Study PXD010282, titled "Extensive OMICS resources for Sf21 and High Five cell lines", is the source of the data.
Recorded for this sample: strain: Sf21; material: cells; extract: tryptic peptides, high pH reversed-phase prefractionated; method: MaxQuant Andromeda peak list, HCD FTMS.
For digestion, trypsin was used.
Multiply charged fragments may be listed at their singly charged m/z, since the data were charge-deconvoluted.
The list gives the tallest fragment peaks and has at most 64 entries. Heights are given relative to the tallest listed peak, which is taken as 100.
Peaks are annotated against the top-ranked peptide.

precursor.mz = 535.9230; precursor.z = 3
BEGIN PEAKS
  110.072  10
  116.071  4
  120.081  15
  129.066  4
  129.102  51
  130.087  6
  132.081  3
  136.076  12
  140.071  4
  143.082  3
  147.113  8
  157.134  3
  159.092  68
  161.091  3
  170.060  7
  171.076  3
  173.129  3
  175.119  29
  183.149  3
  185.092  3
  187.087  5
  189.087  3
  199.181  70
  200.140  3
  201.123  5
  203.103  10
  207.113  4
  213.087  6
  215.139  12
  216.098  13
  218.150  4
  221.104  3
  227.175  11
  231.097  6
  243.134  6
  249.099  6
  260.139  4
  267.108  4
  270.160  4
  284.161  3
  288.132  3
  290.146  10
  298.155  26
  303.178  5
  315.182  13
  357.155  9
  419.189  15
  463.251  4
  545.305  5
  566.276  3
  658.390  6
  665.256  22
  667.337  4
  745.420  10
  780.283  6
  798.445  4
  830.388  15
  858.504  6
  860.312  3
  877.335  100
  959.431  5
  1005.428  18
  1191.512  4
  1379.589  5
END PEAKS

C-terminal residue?
Arginine, written R.

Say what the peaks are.
159.092 [imm W], 161.091 [int(ST-CO)], 171.076 [int(ST-H2O)], 173.129 [int(IS-CO)], 175.119 [y1], 185.092 [int(PD-CO)], 189.087 [int(ST)], 199.181 [a2], 201.123 [int(IS)], 213.087 [int(PD)], 227.175 [b2], 260.139 [int(TW-CO)], 288.132 [int(TW)], 290.146 [y2], 315.182 [int(WK)], 419.189 [y3], 665.256 [y5], 780.283 [y6], 860.312 [y7-NH3], 877.335 [y7], 1005.428 [y8], 1191.512 [y9], 1379.589 [y11]

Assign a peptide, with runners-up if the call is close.
LISTWKPDMDEDR
Confidence in the match: very strong

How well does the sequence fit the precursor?
Since the calculated m/z is 535.9241, the error works out to -2.0 ppm.